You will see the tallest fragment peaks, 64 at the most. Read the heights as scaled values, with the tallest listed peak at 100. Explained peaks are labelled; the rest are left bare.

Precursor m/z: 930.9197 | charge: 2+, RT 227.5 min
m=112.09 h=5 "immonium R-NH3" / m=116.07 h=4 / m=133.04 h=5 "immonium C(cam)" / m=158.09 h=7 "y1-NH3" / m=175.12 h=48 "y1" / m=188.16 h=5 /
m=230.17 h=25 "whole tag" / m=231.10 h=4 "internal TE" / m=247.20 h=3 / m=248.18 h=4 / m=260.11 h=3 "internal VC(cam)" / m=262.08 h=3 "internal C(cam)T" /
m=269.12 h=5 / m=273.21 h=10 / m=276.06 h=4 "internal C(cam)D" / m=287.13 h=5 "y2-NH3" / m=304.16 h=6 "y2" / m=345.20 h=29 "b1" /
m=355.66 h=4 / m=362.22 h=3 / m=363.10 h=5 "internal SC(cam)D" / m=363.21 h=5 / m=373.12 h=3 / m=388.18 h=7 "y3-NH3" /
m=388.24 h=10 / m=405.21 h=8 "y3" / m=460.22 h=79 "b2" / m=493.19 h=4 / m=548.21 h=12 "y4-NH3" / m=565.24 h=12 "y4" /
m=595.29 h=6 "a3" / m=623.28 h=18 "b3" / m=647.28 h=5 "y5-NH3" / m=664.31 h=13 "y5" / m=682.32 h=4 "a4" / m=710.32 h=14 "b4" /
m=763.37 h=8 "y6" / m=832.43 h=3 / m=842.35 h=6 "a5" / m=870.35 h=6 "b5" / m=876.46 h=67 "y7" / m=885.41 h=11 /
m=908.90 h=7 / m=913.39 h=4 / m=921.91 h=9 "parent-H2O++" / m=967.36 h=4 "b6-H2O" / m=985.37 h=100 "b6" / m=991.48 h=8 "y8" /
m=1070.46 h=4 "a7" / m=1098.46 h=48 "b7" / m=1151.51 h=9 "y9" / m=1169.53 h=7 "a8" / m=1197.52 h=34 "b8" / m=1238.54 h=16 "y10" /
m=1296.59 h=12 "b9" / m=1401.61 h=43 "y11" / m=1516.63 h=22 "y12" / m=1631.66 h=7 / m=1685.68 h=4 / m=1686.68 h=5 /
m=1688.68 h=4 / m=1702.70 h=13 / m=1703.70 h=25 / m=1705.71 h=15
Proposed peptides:
- (tmt)-DDYSC(cam)DLVVC(cam)TER, almost certain, 99%
Elemental formula: C73[13C]4H122N19[15N]O29S2 | Monoisotopic mass: 1859.8233 Da | Error: +0.9 ppm | Matched intensity: 82% | Taxon: Chlamydomonas reinhardtii | Measured neutral mass: 1859.825 Da

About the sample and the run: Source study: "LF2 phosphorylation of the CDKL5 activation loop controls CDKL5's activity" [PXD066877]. Organism of origin: Chlamydomonas reinhardtii. Experimental condition: method: TMT 6-plex, Q Exactive Plus. Proteins were digested with trypsin. Tandem mass spectra were obtained by HCD.